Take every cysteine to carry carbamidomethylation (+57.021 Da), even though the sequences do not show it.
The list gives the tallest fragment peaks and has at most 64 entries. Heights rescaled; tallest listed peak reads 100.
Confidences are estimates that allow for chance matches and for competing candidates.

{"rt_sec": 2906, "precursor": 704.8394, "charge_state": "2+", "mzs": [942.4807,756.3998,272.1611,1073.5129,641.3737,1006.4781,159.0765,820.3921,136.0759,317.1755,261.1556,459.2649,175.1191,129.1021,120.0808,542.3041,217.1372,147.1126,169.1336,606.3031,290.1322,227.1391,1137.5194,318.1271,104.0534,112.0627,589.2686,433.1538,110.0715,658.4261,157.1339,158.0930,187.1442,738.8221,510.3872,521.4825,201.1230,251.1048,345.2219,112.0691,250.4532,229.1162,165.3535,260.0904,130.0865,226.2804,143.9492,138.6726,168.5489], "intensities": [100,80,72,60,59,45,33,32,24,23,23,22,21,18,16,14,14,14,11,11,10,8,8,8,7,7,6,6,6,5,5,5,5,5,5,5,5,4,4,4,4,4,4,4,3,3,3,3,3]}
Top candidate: SAIMWDVM[Oxidation]GGVAR, secure
Modifications: oxidation on M8
Error: +0.3 ppm
Bond coverage: 8 of 12
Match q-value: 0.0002
Source protein: Urocanate hydratase (hutU, S5ZXF6)
Precursor neutral mass: 1407.664 Da
Stretches of unproven order: S1-A2, D6-V7, V11-A12
Marked peaks:
175.1191  y1+
345.2219  y3+
459.2649  y5+
606.3031  y6+
820.3921  y8+
1006.4781  y9+
1137.5194  y10+
159.0765  b2+
272.1611  b3+
158.0930  y1-NH3+
542.3041  y6-CH4SO+
641.3737  y7-CH4SO+
756.3998  y8-CH4SO+
942.4807  y9-CH4SO+
1073.5129  y10-CH4SO+
433.1538  MWD internal
104.0534  imm M

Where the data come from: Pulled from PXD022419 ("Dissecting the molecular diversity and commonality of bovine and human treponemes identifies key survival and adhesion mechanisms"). The sample: organism: Treponema pedis; material: cell pellet. Enzymatic digestion was performed using trypsin. Mass spectrometer used: Q Exactive.